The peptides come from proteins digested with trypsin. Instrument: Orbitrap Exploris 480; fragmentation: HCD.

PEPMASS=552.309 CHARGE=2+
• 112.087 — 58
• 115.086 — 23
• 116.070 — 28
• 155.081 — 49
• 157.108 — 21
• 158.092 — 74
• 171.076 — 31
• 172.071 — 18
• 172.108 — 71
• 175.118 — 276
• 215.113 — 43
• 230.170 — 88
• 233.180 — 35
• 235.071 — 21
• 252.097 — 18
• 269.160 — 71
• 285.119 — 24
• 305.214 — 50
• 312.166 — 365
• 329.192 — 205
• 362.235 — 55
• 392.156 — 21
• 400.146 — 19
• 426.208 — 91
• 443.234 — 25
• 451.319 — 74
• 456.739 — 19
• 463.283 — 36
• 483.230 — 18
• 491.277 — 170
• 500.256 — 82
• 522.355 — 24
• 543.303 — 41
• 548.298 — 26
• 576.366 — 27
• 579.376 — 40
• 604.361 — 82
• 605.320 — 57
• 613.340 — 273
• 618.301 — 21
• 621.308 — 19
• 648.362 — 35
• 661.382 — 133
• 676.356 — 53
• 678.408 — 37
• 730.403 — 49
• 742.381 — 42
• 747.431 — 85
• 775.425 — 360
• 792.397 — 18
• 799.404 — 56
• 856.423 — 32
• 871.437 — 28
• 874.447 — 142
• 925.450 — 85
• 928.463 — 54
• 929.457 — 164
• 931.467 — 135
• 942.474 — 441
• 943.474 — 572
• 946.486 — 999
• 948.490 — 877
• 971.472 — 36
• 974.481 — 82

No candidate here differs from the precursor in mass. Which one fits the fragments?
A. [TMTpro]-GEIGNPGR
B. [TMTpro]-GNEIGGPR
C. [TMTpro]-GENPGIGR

A, namely [TMTpro]-GEIGNPGR.

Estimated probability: 99%
Annotated peaks: immonium R-NH3 (112.09); y1-H2O (157.11); y1-NH3 (158.09); y1 (175.12); y2-NH3 (215.11); cleaved tag (305.21); y3-NH3 (312.17); y3 (329.19); b1 (362.24); y4-NH3 (426.21); y4 (443.23); a2 (463.28); y5-NH3 (483.23); b2 (491.28); y5 (500.26); p-H2O++ (543.30); a3 (576.37); b3 (604.36); y6 (613.34); b4 (661.38); y7 (742.38); a5 (747.43); b5 (775.43)